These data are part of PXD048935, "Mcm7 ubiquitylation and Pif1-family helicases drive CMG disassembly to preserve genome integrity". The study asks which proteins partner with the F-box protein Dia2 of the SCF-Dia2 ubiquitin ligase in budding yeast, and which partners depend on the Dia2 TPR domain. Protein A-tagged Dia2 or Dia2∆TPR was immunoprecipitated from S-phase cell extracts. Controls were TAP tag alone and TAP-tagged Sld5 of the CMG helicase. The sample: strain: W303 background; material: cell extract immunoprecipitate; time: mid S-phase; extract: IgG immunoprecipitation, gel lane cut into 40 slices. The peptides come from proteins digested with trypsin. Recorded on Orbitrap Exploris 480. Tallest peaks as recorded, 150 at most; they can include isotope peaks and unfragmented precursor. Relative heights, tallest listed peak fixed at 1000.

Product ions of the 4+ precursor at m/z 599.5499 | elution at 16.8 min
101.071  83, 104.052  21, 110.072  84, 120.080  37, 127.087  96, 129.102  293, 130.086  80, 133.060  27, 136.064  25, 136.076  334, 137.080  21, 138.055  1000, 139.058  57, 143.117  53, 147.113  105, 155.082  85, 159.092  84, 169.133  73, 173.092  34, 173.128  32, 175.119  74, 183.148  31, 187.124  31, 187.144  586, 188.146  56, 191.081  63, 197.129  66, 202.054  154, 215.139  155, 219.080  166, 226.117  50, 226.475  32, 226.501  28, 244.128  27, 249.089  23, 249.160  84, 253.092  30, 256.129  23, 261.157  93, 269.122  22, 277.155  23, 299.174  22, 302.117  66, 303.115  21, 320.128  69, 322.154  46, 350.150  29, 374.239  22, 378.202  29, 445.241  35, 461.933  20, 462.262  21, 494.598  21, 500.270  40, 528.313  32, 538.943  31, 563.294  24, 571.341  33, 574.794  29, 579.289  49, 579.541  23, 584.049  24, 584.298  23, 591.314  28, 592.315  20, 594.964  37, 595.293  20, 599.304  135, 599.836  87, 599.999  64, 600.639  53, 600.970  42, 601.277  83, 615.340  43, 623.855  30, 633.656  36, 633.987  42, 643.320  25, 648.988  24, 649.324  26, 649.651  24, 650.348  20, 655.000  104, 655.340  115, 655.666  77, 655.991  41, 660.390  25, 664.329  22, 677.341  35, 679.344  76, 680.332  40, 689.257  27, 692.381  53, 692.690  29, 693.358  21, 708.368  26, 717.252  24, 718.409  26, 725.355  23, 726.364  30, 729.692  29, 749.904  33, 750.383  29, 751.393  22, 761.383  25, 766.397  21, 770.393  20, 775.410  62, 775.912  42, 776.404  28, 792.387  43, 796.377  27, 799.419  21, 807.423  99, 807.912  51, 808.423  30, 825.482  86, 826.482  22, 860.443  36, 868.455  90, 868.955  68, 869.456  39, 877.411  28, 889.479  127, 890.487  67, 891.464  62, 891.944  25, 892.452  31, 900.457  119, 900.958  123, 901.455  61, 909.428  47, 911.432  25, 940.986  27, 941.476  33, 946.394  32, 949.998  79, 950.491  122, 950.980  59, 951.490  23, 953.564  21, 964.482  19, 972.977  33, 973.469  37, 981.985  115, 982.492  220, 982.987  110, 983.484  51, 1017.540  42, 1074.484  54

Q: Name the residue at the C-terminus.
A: Lysine (K)

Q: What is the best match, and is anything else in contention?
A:
1. AM[+15.9949]TIYWDDHTKKPLSM[+15.9949]ALNK | 99%

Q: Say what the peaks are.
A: 104.05 immonium M; 110.07 immonium H; 129.10 y1-18; 130.09 y1-17; 136.08 immonium Y; 137.08 immonium Y+i; 147.11 y1; 155.08 b2-64; 159.09 immonium W; 191.08 a2; 219.08 b2; 244.13 y2-17; 256.13 b3-64; 261.16 y2; 302.12 b3-18; 320.13 b3; 374.24 y3; 378.20 int(TIY); 445.24 y8^2; 461.93 y12^3; 462.26 y12^3+i; 500.27 y13^3; 528.31 y5-64; 615.34 y11-17^2; 623.86 y11^2; 655.00 y16^3; 655.34 y16^3+i; 660.39 y12-64^2; 679.34 y6; 692.38 y12^2; 692.69 y17^3; 726.36 y18^3; 749.90 y13^2; 775.41 y7-17; 807.42 y14^2; 825.48 y8-64; 826.48 y8-64+i; 868.46 y15-64^2; 868.96 y15-64^2+i; 869.46 y15-64^2+2i; 889.48 y8; 890.49 y8+i; 891.46 y15-18^2; 891.94 y15-17^2; 892.45 y15-17^2+i; 900.46 y15^2; 900.96 y15^2+i; 901.46 y15^2+2i; 972.98 y16-18^2; 981.99 y16^2; 982.49 y16^2+i; 982.99 y16^2+2i; 983.48 y16^2+3i

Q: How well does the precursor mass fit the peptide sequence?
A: Error in ppm: -0.3 (calculated m/z 599.5501).

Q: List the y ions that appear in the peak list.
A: y1, y2, y3, y6, y8, y11, y12, y13, y14, y15, y16, y17 and y18.

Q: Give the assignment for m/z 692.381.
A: m/z 692.381 is labelled y12^2, which refers to the last 12 residues (HTKKPLSMALNK), charge 2+.